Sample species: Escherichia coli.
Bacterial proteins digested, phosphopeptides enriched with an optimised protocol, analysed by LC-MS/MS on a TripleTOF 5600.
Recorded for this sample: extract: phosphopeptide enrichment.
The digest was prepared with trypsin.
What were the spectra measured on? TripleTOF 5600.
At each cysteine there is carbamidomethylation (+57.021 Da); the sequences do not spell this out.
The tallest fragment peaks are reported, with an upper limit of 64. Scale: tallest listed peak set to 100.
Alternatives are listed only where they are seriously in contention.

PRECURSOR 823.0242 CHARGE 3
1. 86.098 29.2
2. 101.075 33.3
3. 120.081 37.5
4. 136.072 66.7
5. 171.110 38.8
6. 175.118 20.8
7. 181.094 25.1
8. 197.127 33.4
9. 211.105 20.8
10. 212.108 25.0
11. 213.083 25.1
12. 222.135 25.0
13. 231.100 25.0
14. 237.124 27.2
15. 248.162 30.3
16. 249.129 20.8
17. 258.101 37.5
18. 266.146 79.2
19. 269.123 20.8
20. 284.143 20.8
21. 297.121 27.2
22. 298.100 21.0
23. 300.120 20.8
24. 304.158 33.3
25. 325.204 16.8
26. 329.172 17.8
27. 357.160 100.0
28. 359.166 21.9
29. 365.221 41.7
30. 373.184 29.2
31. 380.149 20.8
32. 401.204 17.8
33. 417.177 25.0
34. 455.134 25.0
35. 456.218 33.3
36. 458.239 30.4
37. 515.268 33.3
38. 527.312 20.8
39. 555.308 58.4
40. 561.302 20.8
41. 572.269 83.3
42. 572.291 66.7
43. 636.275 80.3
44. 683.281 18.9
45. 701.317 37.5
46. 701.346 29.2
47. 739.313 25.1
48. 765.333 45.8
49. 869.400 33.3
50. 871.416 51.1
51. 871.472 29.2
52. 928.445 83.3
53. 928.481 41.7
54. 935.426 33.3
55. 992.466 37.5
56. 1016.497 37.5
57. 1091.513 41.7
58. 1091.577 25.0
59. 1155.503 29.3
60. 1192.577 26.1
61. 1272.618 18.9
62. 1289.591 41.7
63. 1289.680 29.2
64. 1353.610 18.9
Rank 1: T[Phospho]LCVVQEGFPTYGGLEGGAM[Oxidation]ER (fairly confident, 90%)
Formula: C102H160N27O38PS2 | Mass error: -3.6 ppm | Bond coverage: 8 of 21 | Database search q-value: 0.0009 | Neutral mass: 2466.051 Da
Peak annotations: imm(L/I) = 86.098, imm(F) = 120.081, y1+ = 175.118, b2-H3PO4+ = 197.127, y2+ = 304.158, b3-H3PO4+ = 357.160, b3+ = 455.134, y6+ = 636.275, y7-CH4SO+ = 701.317, y7+ = 765.333, y10-CH4SO+ = 928.445, y9+ = 935.426, b9-H3PO4+ = 1016.497, y11-CH4SO+ = 1091.513, y11+ = 1155.503, y13+ = 1353.610